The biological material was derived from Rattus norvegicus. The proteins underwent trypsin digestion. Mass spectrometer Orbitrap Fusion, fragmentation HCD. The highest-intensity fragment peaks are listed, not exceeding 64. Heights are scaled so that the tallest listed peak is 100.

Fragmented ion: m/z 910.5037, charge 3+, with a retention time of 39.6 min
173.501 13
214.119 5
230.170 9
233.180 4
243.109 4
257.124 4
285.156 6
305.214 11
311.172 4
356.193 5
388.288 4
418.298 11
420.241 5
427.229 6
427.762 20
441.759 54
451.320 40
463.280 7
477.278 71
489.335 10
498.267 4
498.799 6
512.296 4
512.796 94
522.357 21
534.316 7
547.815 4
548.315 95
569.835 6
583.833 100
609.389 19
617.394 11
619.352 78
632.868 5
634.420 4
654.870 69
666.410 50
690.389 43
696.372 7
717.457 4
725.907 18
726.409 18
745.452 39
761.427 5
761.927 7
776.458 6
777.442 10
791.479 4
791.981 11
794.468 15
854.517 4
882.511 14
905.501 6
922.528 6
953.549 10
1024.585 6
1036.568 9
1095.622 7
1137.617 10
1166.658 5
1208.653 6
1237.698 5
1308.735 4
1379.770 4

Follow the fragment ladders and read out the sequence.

Since the precursor at m/z 910.5037 has charge 3+, its neutral mass is 2728.489 Da.

Stepping through the y ions from the C-terminus, beginning from water plus a proton (19.018):
y1 451.320: +432.302 = K(+304.21)
y2 522.357: +71.037 = A
y3 609.389: +87.032 = S
y4 666.410: +57.021 = G
y5 794.468: +128.058 = Q
y6 922.528: +128.060 = Q
y7 1036.568: +114.040 = N
y8 1137.617: +101.049 = T
y9 1208.653: +71.036 = A
The gap from the last y ion to the whole peptide (MH+) is 1520.84, which corresponds to residues left unassigned

In the b series, reading runs from the N-terminus and begins at a proton (1.007):
b1 418.298: +417.291 = L/I with the terminal +304.21
b2 489.335: +71.037 = A
b3 617.394: +128.059 = Q
b4 745.452: +128.058 = Q
b5 882.511: +137.059 = H
b6 953.549: +71.038 = A
b7 1024.585: +71.036 = A
b8 1095.622: +71.037 = A
b9 1166.658: +71.036 = A
b10 1237.698: +71.040 = A
b11 1308.735: +71.037 = A
b12 1379.770: +71.035 = A

The complement of y 1208.653 lies 142.08 from b 1379.770: perhaps A + A

That gives (tmtpro)-LAQQHAAAAAAA[142.08]ATNQQGSAK(tmtpro); these steps do not settle the rest. Read L as L or I.

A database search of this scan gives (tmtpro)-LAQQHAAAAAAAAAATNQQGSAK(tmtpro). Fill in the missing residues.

142.08 Da is AA, whose residues add up to 142.074.
Whole peptide: calculated 2728.487 Da, measured 2728.489.

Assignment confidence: confident, 99%
Peak identities:
  214.119 AAA internal
  243.109 NQ internal
  257.124 QQ internal
  285.156 AAAA internal
  305.214 intact tag
  418.298 b1
  441.759 b5^2+
  451.320 y1
  477.278 b6^2+
  489.335 b2
  512.796 b7^2+
  522.357 y2
  548.315 b8^2+
  583.833 b9^2+
  609.389 y3
  617.394 b3
  619.352 b10^2+
  654.870 b11^2+
  666.410 y4
  690.389 b12^2+
  717.457 a4
  725.907 b13^2+
  726.409 b13^2+ isotope
  745.452 b4
  761.427 b14^2+
  761.927 b14^2+ isotope
  776.458 y5-18
  777.442 y5-17
  794.468 y5
  854.517 a5
  882.511 b5
  905.501 y6-17
  922.528 y6
  953.549 b6
  1024.585 b7
  1036.568 y7
  1095.622 b8
  1137.617 y8
  1166.658 b9
  1208.653 y9
  1237.698 b10
  1308.735 b11
  1379.770 b12